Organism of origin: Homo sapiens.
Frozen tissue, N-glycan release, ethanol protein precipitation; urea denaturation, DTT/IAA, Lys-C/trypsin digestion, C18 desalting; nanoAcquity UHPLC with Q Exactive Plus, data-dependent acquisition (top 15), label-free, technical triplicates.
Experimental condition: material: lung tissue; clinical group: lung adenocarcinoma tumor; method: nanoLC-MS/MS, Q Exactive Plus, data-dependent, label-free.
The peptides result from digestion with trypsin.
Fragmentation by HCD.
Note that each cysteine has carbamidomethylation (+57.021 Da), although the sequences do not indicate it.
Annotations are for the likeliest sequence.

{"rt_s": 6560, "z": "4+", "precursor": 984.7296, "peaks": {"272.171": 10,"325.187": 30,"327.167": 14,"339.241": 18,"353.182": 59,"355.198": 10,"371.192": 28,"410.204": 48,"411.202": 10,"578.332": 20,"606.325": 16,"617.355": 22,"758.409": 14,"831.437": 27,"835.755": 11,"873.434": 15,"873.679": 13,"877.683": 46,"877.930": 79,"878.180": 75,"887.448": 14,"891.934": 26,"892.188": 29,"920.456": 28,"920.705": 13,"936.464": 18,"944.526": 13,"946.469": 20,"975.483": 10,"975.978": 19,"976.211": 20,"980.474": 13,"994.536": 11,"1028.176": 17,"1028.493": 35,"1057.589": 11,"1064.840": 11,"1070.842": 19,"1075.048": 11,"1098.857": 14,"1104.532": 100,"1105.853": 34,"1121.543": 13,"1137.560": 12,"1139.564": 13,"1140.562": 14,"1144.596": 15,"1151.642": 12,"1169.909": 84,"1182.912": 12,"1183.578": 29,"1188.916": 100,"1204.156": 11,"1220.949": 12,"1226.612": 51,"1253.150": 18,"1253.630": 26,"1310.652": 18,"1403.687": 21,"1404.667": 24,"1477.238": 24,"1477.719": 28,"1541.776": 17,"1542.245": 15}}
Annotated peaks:
| m/z | ion |
|---|---|
| 353.182 | b3-H2O |
| 355.198 | internal GPVT |
| 371.192 | b3 |
| 410.204 | b4-H2O |
| 606.325 | b6-H2O |
| 617.355 | y5 |
| 831.437 | y14^2+ |
| 835.755 | y21^3+ |
| 887.448 | y15-NH3^2+ |
| 891.934 | y30^4+ |
| 892.188 | y30^4+ 13C |
| 946.469 | y16^2+ |
| 1028.176 | y25^3+ |
| 1070.842 | y26^3+ |
| 1075.048 | y18^2+ |
| 1104.532 | y27^3+ |
| 1137.560 | y28^3+ |
| 1139.564 | y19^2+ |
| 1169.909 | y29^3+ |
| 1188.916 | y30^3+ |
| 1226.612 | y31^3+ |
| 1253.150 | y21^2+ |
| 1310.652 | y22^2+ |
| 1403.687 | y23^2+ |
| 1477.238 | y24^2+ |
Sequences that fit:
  EQLGPVTQEFWDNLEKETEGLRQEMSKDLEEVK as its M+1 isotope | uncertain
  EQLGPVTQ[+0.9840]EFWDNLEKETEGLRQEMSKDLEEVK | outside chance
  EQLGPVTQEFWDN[+0.9840]LEKETEGLRQEMSKDLEEVK | outside chance
Protein: Apolipoprotein A-I (APOA1, P02647); Protein positions: 86-118